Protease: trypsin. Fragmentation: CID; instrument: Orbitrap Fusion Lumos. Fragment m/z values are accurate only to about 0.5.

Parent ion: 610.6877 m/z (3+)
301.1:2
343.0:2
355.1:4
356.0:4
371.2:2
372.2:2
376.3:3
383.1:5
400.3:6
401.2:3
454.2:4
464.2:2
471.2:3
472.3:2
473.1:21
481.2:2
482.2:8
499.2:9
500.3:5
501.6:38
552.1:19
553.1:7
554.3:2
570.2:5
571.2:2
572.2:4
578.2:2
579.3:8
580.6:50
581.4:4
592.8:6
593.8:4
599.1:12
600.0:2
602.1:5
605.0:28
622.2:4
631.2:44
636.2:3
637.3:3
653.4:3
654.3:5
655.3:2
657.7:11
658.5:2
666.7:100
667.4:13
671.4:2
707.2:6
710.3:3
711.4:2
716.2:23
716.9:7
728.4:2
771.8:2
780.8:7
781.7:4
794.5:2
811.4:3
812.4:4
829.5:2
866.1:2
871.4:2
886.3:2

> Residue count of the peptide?
A total of 14 residues.

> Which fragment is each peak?
* 376.3 = y1 +K(tmt)
* 473.1 = y4++ +PNK(tmt)
* 501.6 = y5++ +G
* 580.6 = y7++ +GT
* 631.2 = y8++ +T
* 666.7 = y9++ +A
* 716.2 = y10++ +V
* 400.3 = b4
* 499.2 = b5 +V
* 570.2 = b6 +A
* 671.4 = b7 +T
* 886.3 = b10 +GTG
* 552.1 = y6++ or b6-H2O
* 657.7 = y9-H2O++ or y9-NH3++
* 605.0 = p-H2O+++

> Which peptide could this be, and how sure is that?
VGNEVATGTGPNK(tmt)K(tmt)
Chance of being right: 0.99

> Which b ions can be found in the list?
b4, b5, b6, b7 and b10.

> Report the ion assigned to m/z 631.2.
The ion y8++ accounts for m/z 631.2: the last 8 residues (TGTGPNKK), charge 2+.

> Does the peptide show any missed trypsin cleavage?
1 (after K13).